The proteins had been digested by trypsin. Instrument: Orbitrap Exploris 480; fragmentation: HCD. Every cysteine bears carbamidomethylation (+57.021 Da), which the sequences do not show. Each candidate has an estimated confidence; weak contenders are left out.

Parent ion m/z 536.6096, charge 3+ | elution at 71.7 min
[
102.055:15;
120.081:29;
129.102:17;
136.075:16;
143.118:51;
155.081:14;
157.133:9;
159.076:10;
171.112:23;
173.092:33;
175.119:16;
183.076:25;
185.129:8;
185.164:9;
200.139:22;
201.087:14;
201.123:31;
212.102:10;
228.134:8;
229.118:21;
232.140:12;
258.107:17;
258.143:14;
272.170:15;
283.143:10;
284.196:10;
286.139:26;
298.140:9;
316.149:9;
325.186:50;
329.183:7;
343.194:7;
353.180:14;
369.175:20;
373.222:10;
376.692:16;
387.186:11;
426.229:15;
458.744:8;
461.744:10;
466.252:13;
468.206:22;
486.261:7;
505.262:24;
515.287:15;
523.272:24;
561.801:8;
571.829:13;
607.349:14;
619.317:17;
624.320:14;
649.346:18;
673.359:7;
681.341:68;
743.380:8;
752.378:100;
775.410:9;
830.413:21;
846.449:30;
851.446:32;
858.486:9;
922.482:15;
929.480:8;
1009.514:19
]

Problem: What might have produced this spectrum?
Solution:
#1 EAGIDLSAVAGTGPHGR [0.99]

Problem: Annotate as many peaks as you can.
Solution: 175.119 (y1); 232.140 (y2); 466.252 (y4); 523.272 (y5); 624.320 (y6); 681.341 (y7); 752.378 (y8); 376.692 (y8 2+); 851.446 (y9); 426.229 (y9 2+); 922.482 (y10); 461.744 (y10 2+); 1009.514 (y11); 505.262 (y11 2+); 561.801 (y12 2+); 619.317 (y13 2+); 201.087 (b2); 258.107 (b3); 183.076 (b2-H2O); 353.180 (b4-H2O); 468.206 (b5-H2O); 102.055 (a1); 173.092 (a2); 143.118 (internal GI-CO); 155.081 (internal GP); 159.076 (internal SA); 171.112 (internal GI); 201.123 (internal LS); 228.134 (internal VAG); 229.118 (internal ID); 258.143 (internal SAV); 286.139 (internal GID); 298.140 (internal DLS-H2O); 316.149 (internal DLS); 329.183 (internal SAVA); 387.186 (internal DLSA)

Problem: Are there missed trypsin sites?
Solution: Zero missed sites.